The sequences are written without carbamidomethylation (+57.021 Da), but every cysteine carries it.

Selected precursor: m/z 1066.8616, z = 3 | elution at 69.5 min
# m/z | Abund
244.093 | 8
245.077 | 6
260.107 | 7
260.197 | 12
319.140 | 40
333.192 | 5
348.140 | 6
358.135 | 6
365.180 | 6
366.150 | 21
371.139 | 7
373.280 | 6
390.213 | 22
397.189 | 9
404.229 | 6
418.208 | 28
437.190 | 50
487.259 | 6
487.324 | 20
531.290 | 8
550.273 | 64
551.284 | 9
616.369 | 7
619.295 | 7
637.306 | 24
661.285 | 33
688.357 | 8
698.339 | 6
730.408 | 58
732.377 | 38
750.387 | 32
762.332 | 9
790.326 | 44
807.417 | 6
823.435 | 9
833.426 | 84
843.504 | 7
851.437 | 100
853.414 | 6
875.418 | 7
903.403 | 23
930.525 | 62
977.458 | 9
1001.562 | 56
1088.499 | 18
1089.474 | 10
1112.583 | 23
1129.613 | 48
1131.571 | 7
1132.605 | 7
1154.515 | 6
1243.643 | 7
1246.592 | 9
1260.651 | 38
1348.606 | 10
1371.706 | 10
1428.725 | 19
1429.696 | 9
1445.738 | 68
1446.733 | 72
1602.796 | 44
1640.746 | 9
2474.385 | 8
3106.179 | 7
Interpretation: NNHAISLTPPSTYDEIGQMQASINENILK, 0.99
Mods: none; Chemical formula: C137H220N38O48S; Precursor mass error: -1.0 ppm; Matched intensity: 72%; Bonds covered: 18 of 28; Precursor neutral mass: 3197.563 Da; Stretches of unproven order: N1-H3, P9-E15, G17-Q18, L28-K29
Interpreted peaks: 244.093: NE internal, 245.077: DE internal, 260.107: QM internal, 260.197: y(2), 348.140: b(3)-H2O, 358.135: NEN internal, 366.150: b(3), 373.280: y(3), 437.190: b(4), 487.324: y(4), 550.273: b(5), 551.284: b(5) isotope, 616.369: y(5), 619.295: b(6)-H2O, 637.306: b(6), 661.285: PPSTYD internal, 730.408: y(6), 732.377: b(7)-H2O, 750.387: b(7), 823.435: a(8), 833.426: b(8)-H2O, 843.504: y(7), 851.437: b(8), 930.525: y(8), 1001.562: y(9), 1112.583: y(10)-NH3, 1129.613: y(10), 1243.643: y(11)-NH3, 1260.651: y(11), 1371.706: y(12)-NH3, 1428.725: y(13)-NH3, 1445.738: y(13), 1446.733: y(13) isotope, 1640.746: b(15)

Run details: Sample details: organism: Helicobacter pylori. Proteolytic enzyme: trypsin.